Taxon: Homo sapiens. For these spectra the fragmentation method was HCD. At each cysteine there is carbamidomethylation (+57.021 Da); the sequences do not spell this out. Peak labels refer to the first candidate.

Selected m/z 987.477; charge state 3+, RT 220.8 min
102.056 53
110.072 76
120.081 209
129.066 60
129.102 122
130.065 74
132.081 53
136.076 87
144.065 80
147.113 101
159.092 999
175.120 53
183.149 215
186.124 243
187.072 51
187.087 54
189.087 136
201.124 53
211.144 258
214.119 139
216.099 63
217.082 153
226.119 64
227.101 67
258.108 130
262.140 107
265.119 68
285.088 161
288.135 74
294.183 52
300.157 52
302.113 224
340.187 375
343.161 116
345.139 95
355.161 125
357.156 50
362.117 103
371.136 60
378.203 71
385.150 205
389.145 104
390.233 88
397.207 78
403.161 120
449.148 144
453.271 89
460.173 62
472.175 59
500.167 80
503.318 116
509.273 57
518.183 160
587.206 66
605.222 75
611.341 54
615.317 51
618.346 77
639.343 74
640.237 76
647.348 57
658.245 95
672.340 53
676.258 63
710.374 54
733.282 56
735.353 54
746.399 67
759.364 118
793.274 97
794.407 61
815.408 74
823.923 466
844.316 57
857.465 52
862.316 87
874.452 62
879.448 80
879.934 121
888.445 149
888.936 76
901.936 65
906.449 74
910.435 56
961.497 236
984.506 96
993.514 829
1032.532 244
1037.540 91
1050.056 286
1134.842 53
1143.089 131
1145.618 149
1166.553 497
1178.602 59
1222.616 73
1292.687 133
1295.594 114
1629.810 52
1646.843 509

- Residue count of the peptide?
  26 residues long.

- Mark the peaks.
  147.113 [y1], 262.140 [y2], 390.233 [y3], 503.318 [y4], 618.346 [y5], 746.399 [y6], 961.497 [y8], 1032.532 [y9], 1145.618 [y10], 1292.687 [y11], 1646.843 [y14], 823.923 [y14++], 888.445 [y15++], 993.514 [y17++], 1050.056 [y18++], 1143.089 [y20++], 1178.602 [y21++], 217.082 [b2], 403.161 [b3], 518.183 [b4], 605.222 [b5], 676.258 [b6], 733.282 [b7], 862.316 [b8], 129.102 [y1-H2O], 1629.810 [y14-NH3], 815.408 [y14-NH3++], 879.448 [y15-H2O++], 879.934 [y15-NH3++], 984.506 [y17-H2O++], 385.150 [b3-H2O], 587.206 [b5-H2O], 658.245 [b6-H2O], 844.316 [b8-H2O], 189.087 [a2], 129.066 [internal AG], 183.149 [internal LP-CO], 187.072 [internal GE], 211.144 [internal LP], 216.099 [internal SQ], 227.101 [internal EP], 258.108 [internal EQ], 288.135 [internal TW], 300.157 [internal GEL], 302.113 [internal WD], 340.187 [internal ELP], 345.139 [internal SAGE], 355.161 [internal PEQ], 371.136 [internal WDS-H2O], 389.145 [internal WDS], 397.207 [internal GELP], 453.271 [internal ELPL], 615.317 [internal PEQFL], 102.056 [immonium E], 120.081 [immonium F], 159.092 [immonium W]

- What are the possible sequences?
  DTWDSAGELPLEPEQFLASQQDLKDK - 99%

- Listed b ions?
  b2, b3, b4, b5, b6, b7 and b8.

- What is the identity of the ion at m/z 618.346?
  The ion y5 gives the peak at m/z 618.346; it corresponds to the last 5 residues (DLKDK), charge 1+.